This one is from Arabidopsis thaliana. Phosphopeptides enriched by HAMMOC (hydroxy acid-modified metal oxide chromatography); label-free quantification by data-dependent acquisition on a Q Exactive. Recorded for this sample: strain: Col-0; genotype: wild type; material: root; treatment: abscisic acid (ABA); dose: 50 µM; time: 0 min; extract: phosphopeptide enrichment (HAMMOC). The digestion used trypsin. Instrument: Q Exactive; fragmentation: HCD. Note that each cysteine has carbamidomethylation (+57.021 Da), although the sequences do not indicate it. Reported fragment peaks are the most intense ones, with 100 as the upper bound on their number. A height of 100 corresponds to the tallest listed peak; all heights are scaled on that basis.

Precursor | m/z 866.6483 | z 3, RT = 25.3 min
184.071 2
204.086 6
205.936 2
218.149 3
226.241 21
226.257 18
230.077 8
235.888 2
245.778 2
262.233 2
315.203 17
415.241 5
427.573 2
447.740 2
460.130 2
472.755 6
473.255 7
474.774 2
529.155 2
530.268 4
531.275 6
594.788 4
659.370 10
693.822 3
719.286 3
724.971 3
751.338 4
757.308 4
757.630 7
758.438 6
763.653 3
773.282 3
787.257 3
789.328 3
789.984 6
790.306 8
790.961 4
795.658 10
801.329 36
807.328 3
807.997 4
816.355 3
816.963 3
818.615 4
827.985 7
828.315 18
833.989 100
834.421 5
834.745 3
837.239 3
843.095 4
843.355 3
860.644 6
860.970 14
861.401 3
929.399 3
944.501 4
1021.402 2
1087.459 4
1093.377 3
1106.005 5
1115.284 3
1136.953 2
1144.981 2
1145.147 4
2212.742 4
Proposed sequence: NDDDS(ph)DKEDES(ph)EDDAVKSEPAK, 99%
Modified residues: phosphorylation on S5 and phosphorylation on S11 | Theoretical neutral mass: 2596.9215 Da | Precursor error: +0.6 ppm | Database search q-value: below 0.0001 | Residues the ladder does not order: N1-D2, S5-S11, S18-E19, A21-K22
Matched peaks:
m/z 218.149: y2
m/z 315.203: y3
m/z 531.275: y5
m/z 659.370: y6
m/z 758.438: y7
m/z 415.241: y8^2
m/z 944.501: y9
m/z 472.755: y9^2
m/z 530.268: y10^2
m/z 594.788: y11^2
m/z 230.077: b2
m/z 460.130: b4
m/z 693.822: y13-98^2
m/z 751.338: y14-98^2
m/z 529.155: b5-98
m/z 1093.377: b19-98^2
m/z 833.989: precursor-98^3
m/z 860.644: precursor-18^3
m/z 860.970: precursor-17^3
m/z 473.255: y9^2 isotope